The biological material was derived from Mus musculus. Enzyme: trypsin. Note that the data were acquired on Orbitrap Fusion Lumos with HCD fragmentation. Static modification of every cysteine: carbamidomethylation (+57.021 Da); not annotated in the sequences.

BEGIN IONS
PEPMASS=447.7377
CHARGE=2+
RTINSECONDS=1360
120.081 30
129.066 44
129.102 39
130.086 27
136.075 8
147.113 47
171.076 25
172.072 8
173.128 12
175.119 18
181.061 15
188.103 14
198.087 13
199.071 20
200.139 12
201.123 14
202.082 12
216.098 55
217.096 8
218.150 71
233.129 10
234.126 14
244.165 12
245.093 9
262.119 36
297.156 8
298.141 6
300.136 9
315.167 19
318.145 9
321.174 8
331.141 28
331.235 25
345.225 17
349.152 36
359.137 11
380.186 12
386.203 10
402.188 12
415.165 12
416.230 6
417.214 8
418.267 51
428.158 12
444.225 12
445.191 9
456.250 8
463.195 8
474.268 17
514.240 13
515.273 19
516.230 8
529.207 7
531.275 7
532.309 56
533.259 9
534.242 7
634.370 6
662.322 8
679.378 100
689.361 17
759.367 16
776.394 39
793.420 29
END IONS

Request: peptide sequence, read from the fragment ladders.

Precursor at m/z 447.7377 and 2+, hence neutral mass 893.461 Da.

The y series goes from the C-terminus, and its starting value is water plus a proton (19.018):
y1 147.113: +128.095 = K
y2 218.150: +71.037 = A
y3 331.235: +113.085 = L/I
y4 418.267: +87.032 = S
y5 532.309: +114.042 = N
y6 679.378: +147.069 = F
y7 793.420: +114.042 = N
How far from the last y ion to MH+? 101.05 = T

Peptide: TNFNSLAK | calculated mass: 893.461 Da. Caveat: nothing in these steps tells L from I.

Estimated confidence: 99%
Marked peaks:
147.113: y1
218.150: y2
331.235: y3
418.267: y4
532.309: y5
679.378: y6
793.420: y7
216.098: b2
129.102: y1-H2O
130.086: y1-NH3
200.139: y2-H2O
201.123: y2-NH3
776.394: y7-NH3
198.087: b2-H2O
199.071: b2-NH3
188.103: a2
202.082: internal NS
234.126: internal NF-CO
262.119: internal NF
297.156: internal NSL-H2O
315.167: internal NSL
331.141: internal FNS-H2O
349.152: internal FNS
386.203: internal NSLA
463.195: internal NFNS
120.081: imm(F)